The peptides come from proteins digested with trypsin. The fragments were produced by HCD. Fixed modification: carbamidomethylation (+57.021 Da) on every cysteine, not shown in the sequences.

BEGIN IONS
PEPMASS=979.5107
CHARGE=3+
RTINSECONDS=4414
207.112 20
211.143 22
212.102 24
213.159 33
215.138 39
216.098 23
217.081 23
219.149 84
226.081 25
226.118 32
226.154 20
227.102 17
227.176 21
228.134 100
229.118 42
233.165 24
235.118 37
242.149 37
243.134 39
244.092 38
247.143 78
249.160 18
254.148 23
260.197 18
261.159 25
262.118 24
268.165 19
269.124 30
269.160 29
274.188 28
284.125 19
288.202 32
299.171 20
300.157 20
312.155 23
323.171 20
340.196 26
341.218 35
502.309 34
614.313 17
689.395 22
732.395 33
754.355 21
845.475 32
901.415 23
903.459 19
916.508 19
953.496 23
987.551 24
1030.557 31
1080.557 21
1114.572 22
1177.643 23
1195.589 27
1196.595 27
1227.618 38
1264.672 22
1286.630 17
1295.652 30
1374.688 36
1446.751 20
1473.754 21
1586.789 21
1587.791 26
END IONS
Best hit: VFVQPHYLENFVQASFNALTEGK[Carbamyl]VR (very likely, 90%)
Modifications: carbamylation on K23 | Calculated mass: 2935.4981 Da | Precursor error: +4.1 ppm | Explained intensity: 31% | Cleavages seen: 12 of 24 | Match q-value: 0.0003 | Precursor neutral mass: 2935.510 Da
Explained peaks: 274.188 is y2, 502.309 is y4, 732.395 is y6, 845.475 is y7, 916.508 is y8, 1030.557 is y9, 1177.643 is y10, 1264.672 is y11, 247.143 is b2, 1227.618 is b10, 614.313 is b10++, 1374.688 is b11, 1473.754 is b12, 1446.751 is y13-NH3, 903.459 is y16-H2O++, 219.149 is a2, 299.171 is internal-VQA, 754.355 is internal-PHYLEN